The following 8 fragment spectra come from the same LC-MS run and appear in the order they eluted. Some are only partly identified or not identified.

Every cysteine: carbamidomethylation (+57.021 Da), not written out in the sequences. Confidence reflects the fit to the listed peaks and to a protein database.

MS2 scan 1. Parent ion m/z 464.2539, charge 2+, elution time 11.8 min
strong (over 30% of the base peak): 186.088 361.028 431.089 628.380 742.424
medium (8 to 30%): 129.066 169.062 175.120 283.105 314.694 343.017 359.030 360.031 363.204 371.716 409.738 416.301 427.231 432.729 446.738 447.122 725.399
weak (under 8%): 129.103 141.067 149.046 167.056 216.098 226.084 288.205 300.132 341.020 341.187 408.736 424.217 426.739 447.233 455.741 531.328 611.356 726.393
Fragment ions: [(169.062, "b2-NH3"), (175.120, "y1"), (186.088, "b2"), (283.105, "b3-NH3"), (288.205, "y2"), (300.132, "b3"), (314.694, "y5++"), (363.204, "y6-NH3++"), (371.716, "y6++"), (416.301, "y3"), (426.739, "y7-H2O++"), (427.231, "y7-NH3++"), (455.741, "parent-NH3++"), (531.328, "y4"), (611.356, "y5-NH3"), (628.380, "y5"), (725.399, "y6-NH3"), (742.424, "y6")]
First choice: GQNPDKLR
Posterior probability: 99%
Molecular formula: C38H66N14O13
Precursor mass error: -0.1 ppm
Bonds covered: 6 of 7
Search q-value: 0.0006
Measured neutral mass: 926.493 Da

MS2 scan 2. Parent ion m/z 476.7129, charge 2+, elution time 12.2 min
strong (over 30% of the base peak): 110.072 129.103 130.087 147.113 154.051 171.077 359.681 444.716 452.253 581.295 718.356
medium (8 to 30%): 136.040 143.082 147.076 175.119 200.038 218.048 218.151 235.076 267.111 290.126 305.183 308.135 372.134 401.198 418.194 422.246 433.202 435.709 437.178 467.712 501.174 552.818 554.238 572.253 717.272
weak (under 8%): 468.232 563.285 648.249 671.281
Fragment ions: [(110.072, "Imm-H"), (129.103, "y1-H2O"), (130.087, "y1-NH3"), (147.113, "y1"), (171.077, "b2-CH4SO"), (218.151, "y2"), (235.076, "b2"), (267.111, "HE internal"), (305.183, "y3"), (308.135, "b3-CH4SO"), (359.681, "y6++"), (372.134, "b3"), (401.198, "y7-CH4SO++"), (433.202, "y7++"), (437.178, "b4-CH4SO"), (444.716, "parent-CH4SO++"), (452.253, "y4"), (467.712, "parent-H2O++"), (501.174, "b4"), (563.285, "y5-H2O"), (581.295, "y5"), (648.249, "b5"), (671.281, "b6-CH4SO"), (717.272, "b6-H2O"), (718.356, "y6")]
First choice: SM[Oxidation]HEFSAK
Posterior probability: 99%
Molecular formula: C40H61N11O14S
Precursor mass error: -0.8 ppm
Bonds covered: 7 of 7
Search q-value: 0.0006
Measured neutral mass: 951.411 Da

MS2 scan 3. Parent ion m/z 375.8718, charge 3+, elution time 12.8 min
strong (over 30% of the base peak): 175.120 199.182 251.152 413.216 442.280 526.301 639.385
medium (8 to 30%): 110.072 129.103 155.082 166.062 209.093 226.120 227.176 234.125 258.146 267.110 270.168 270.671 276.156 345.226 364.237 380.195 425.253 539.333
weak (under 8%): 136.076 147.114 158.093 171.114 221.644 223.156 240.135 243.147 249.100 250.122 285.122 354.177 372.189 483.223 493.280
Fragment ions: [(158.093, "y1-NH3"), (175.120, "y1"), (221.644, "y4++"), (226.120, "b2-NH3"), (243.147, "b2"), (270.168, "y5++"), (345.226, "y3"), (354.177, "b3-H2O"), (372.189, "b3"), (425.253, "y4-NH3"), (442.280, "y4"), (483.223, "b4-NH3"), (539.333, "y5")]
First choice: NKEQSPPGLR
Posterior probability: 99%
Molecular formula: C47H80N16O16
Precursor mass error: -0.2 ppm
Bonds covered: 6 of 9
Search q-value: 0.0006
Measured neutral mass: 1124.594 Da

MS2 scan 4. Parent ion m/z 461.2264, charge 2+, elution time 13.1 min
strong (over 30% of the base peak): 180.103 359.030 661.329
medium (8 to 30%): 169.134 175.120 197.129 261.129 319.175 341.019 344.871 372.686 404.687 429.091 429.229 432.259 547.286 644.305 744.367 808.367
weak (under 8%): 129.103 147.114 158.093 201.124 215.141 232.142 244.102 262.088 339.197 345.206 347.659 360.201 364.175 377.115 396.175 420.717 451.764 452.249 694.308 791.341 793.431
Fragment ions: [(158.093, "y1-NH3"), (175.120, "y1"), (197.129, "b2-CH4SO"), (201.124, "LS internal"), (232.142, "y2"), (261.129, "b2"), (262.088, "M[Oxidation]N internal"), (319.175, "y3"), (372.686, "y7-CH4SO++"), (377.115, "M[Oxidation]ND internal"), (396.175, "y7-NH3++"), (404.687, "y7++"), (429.229, "parent-CH4SO++"), (432.259, "y4"), (547.286, "y5"), (644.305, "y6-NH3"), (661.329, "y6"), (744.367, "y7-CH4SO"), (791.341, "y7-NH3"), (808.367, "y7")]
First choice: IM[Oxidation]NDLSGR
Posterior probability: 99%
Molecular formula: C36H64N12O14S
Precursor mass error: -0.3 ppm
Bonds covered: 7 of 7
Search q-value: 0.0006
Measured neutral mass: 920.438 Da

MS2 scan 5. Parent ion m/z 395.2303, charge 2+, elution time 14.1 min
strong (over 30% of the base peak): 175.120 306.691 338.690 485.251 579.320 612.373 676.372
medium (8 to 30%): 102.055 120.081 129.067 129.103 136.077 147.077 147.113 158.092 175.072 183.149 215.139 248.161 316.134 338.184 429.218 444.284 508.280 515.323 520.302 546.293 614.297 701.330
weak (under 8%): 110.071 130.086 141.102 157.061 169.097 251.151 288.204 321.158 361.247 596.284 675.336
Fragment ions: [(129.103, "y1-H2O"), (130.086, "y1-NH3"), (147.113, "y1"), (183.149, "a2"), (248.161, "y2"), (306.691, "y6-CH4SO++"), (316.134, "PAM[Oxidation] internal"), (338.690, "y6++"), (361.247, "y3"), (429.218, "b4"), (444.284, "y4-CH4SO"), (508.280, "y4"), (515.323, "y5-CH4SO"), (579.320, "y5"), (612.373, "y6-CH4SO"), (676.372, "y6")]
First choice: LPAM[Oxidation]ITK
Posterior probability: 99%
Molecular formula: C35H64N8O10S
Precursor mass error: -0.7 ppm
Bonds covered: 6 of 6
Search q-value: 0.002
Measured neutral mass: 788.446 Da

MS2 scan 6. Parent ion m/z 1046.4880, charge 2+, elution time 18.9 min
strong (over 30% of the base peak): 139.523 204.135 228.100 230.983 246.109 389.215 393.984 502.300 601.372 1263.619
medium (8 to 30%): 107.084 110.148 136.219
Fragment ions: [(204.135, "y2"), (228.100, "b3-H2O"), (246.109, "b3"), (389.215, "y4"), (502.300, "y5"), (601.372, "y6")]
First choice: SSAINEEDGSSEEGVVINAGK
Posterior probability: 90%
Molecular formula: C84H138N24O38
Precursor mass error: +0.5 ppm
Bonds covered: 5 of 20
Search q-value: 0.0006
Measured neutral mass: 2090.961 Da

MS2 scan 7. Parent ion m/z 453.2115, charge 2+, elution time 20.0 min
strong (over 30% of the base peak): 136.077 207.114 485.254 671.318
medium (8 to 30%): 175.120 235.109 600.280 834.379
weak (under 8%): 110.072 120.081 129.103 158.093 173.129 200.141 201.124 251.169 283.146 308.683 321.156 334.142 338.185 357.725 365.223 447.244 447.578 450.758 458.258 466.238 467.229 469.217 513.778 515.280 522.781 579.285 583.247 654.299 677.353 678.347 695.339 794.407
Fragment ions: [(120.081, "Imm-F"), (136.077, "Imm-Y"), (158.093, "y1-NH3"), (175.120, "y1"), (207.114, "a2"), (235.109, "b2"), (321.156, "y2-NH3"), (334.142, "ADF internal"), (338.185, "y2"), (485.254, "y3"), (600.280, "y4"), (671.318, "y5"), (834.379, "y6")]
First choice: AYADFYR
Posterior probability: 99%
Molecular formula: C43H56N10O12
Precursor mass error: +0.6 ppm
Bonds covered: 6 of 6
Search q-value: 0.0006
Measured neutral mass: 904.408 Da

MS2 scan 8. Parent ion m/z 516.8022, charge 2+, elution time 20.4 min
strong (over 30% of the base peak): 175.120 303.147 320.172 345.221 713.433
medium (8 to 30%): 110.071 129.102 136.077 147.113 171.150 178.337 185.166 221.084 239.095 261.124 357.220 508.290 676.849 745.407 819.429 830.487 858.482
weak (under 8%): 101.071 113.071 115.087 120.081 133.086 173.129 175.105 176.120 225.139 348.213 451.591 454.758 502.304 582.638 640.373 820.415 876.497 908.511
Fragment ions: no assignments
First choice: unidentified
Measured neutral mass: 1031.590 Da

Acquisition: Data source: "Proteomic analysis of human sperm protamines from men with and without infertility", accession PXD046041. The biological material was derived from Homo sapiens. Sample details: material: sperm; extract: acid-extracted protamines, gel bands of protamine 1 and 2. Proteolysis: trypsin. Measured on Orbitrap Fusion Lumos.